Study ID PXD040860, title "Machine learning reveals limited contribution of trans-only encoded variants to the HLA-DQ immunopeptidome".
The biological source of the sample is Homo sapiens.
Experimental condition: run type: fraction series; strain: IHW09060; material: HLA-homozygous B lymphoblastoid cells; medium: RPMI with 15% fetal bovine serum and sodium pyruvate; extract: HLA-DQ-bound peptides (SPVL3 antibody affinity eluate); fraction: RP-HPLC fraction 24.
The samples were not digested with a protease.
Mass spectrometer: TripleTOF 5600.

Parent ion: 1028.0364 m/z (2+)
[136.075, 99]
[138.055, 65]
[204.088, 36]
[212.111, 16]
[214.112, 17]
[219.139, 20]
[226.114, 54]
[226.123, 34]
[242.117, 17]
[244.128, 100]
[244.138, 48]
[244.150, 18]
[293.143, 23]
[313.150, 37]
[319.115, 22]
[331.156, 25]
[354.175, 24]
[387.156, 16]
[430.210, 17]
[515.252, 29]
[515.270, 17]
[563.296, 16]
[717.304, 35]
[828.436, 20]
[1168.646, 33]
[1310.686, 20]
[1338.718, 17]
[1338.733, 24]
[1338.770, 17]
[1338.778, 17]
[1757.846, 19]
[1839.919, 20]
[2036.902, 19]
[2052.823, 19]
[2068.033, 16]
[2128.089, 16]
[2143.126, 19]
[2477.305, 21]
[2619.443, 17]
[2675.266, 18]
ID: NVERLSELVQAVSDPSSPQ [fairly high]
PTMs: none
Share of listed intensity explained: 35%
Cleavages seen: 7 of 18
Protein's organism: Homo sapiens
Neutral mass: 2054.058 Da
Order not fixed by the main ion series: N1-V2, E3-E7, L8-Q10, A11-V12, S13-D14, P15-S16, P18-Q19
Marked peaks:
mz,ion
214.11,b2
226.11,y2-H2O
244.13,y2
313.15,y3-H2O
331.16,y3
387.16,int. SDPS
515.25,y5
717.30,y7
828.44,b7
1168.65,b10
1338.73,b12